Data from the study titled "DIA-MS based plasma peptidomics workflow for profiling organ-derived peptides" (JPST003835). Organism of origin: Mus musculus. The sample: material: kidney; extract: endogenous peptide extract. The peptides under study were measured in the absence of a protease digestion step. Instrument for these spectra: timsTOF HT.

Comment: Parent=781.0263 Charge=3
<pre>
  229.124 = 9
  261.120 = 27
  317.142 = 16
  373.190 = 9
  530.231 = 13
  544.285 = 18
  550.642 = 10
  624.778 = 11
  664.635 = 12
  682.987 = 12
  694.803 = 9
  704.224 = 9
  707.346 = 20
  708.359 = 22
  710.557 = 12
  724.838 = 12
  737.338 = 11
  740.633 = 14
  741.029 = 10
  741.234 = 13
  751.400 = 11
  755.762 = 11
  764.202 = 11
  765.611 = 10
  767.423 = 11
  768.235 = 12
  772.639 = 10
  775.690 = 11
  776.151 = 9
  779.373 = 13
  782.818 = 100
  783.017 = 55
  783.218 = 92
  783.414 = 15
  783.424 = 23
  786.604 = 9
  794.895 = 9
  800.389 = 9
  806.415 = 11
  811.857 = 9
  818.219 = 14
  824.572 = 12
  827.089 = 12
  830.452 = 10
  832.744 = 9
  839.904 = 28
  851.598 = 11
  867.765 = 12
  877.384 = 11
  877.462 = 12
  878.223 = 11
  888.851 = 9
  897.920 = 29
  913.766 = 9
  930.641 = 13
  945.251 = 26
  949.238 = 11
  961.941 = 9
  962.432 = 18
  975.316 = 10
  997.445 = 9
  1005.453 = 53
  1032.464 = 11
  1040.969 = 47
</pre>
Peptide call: [+42.0106]-AFASEDNVYHSSNAVYRAPSN
Certainty: 0.90
Modifications: acetylation on the N-terminus
Theoretical neutral mass: 2340.0407 Da
Precursor mass error: +7.0 ppm
Share of listed intensity explained: 25%
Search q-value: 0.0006
Source protein: Equilibrative nucleoside transporter 3 (Slc29a3, Q99P65)
Location: 2-22
Species: Mus musculus
Observed mass: 2340.057 Da
Stretches of unproven order: A1-F2, E5-D6, N7-N13, R17-A18, P19-N21
Annotation: 317.142 [y3], 544.285 [y5], 707.346 [y6], 806.415 [y7], 877.462 [y8], 839.904 [y15^2+], 961.941 [y17^2+], 1005.453 [y18^2+], 1040.969 [y19^2+], 261.120 [b2], 724.838 [y13-NH3^2+], 1032.464 [y19-NH3^2+], 530.231 [b5-H2O]